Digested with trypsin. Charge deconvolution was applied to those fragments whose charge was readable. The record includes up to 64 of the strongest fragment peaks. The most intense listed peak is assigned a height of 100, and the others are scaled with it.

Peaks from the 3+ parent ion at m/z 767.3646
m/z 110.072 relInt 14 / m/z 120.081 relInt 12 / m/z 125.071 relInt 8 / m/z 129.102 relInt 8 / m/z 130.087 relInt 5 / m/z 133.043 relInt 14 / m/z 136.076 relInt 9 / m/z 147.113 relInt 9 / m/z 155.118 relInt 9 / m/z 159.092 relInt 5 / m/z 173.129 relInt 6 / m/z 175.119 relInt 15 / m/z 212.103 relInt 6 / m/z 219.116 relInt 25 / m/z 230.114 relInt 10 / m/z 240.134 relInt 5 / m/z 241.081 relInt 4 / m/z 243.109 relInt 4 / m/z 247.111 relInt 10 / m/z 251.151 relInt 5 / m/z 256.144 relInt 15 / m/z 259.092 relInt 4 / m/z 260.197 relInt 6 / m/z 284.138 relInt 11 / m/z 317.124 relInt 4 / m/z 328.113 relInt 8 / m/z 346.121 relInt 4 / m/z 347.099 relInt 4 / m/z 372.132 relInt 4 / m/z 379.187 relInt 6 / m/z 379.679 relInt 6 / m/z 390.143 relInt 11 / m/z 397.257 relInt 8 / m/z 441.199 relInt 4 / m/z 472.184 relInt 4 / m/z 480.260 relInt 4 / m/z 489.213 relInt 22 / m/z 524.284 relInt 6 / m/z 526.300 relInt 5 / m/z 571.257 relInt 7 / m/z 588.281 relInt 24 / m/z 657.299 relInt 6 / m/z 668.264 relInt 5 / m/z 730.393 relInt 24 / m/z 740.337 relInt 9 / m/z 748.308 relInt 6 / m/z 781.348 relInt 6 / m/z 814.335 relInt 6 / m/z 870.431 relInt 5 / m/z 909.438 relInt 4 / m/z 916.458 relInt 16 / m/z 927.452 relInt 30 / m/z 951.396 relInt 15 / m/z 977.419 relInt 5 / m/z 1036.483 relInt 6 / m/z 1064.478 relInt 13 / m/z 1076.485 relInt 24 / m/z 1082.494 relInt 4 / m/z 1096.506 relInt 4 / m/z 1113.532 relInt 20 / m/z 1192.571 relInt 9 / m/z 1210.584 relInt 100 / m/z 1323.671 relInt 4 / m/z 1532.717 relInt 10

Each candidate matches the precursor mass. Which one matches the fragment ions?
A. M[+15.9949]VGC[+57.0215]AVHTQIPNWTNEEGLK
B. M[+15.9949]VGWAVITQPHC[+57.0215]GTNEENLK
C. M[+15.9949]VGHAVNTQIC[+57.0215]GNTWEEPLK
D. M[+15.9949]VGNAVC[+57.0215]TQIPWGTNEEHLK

Selected: D, M[+15.9949]VGNAVC[+57.0215]TQIPWGTNEEHLK. Totals of matched b and y ions: 5 for A, 5 for B, 4 for C and 14 for D.

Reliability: 99%
Fragment annotation: [(147.11, "y(1)"), (260.20, "y(2)"), (397.26, "y(3)"), (526.30, "y(4)"), (870.43, "y(7)"), (927.45, "y(8)"), (1113.53, "y(9)"), (1210.58, "y(10)"), (1323.67, "y(11)"), (247.11, "b(2)"), (489.21, "b(5)"), (588.28, "b(6)"), (748.31, "b(7)"), (977.42, "b(9)"), (129.10, "y(1)-H2O"), (130.09, "y(1)-NH3"), (909.44, "y(8)-H2O"), (1096.51, "y(9)-NH3"), (1192.57, "y(10)-H2O"), (240.13, "b(3)-CH4SO"), (472.18, "b(5)-NH3"), (524.28, "b(6)-CH4SO"), (571.26, "b(6)-NH3"), (219.12, "a(2)"), (212.10, "TQ-H2O internal"), (230.11, "TQ internal"), (241.08, "EE-H2O internal"), (243.11, "GNA internal"), (251.15, "HL internal"), (256.14, "PW-CO internal"), (259.09, "EE internal"), (284.14, "PW internal"), (372.13, "C[+57.0215]TQ-H2O internal"), (390.14, "C[+57.0215]TQ internal"), (110.07, "immonium H"), (133.04, "immonium C(cam)"), (159.09, "immonium W")]